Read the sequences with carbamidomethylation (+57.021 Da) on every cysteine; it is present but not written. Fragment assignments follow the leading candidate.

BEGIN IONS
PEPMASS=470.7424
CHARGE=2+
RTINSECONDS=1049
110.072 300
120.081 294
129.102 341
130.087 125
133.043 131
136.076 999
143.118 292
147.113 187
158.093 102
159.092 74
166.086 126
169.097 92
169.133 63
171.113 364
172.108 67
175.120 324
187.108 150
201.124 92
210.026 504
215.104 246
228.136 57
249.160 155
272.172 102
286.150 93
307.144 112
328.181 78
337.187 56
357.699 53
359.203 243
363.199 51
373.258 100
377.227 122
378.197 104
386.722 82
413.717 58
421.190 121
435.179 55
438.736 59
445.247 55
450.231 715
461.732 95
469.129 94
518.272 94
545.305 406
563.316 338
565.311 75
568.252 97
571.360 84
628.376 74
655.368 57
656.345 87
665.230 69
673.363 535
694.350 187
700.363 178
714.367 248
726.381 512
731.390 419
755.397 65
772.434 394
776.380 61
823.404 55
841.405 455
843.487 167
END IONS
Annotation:
y1 +R 175.120
y3 +TS 363.199
y4 +S 450.231
y5 +I 563.316
y6 +Y 726.381
y7 +D 841.405
b2 +VD 215.104
y1-17 158.093
y5-18 545.305
y7-18 823.404
a2 187.108
p-18^2 461.732
imm Y 136.076
Proposed peptide: VDYISTSR (0.99)
Modifications: none; Error: +4.3 ppm; Share of listed intensity explained: 37%; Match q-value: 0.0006; Source protein: Sushi, von Willebrand factor type A, EGF and pentraxin domain-containing protein 1 (Svep1, A2AVA0); Measured neutral mass: 939.470 Da; Order not fixed by the main ion series: T6-S7

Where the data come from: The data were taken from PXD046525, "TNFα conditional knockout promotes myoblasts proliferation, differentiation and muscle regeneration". The biological material was derived from Mus musculus. Conditions of this sample: material: primary myoblasts; genotype: floxed control (Tnf flox); time: 2 days differentiation; extract: nuclear protein fraction. Peptides were generated by digestion with trypsin. Acquisition: HCD on Orbitrap Exploris 480.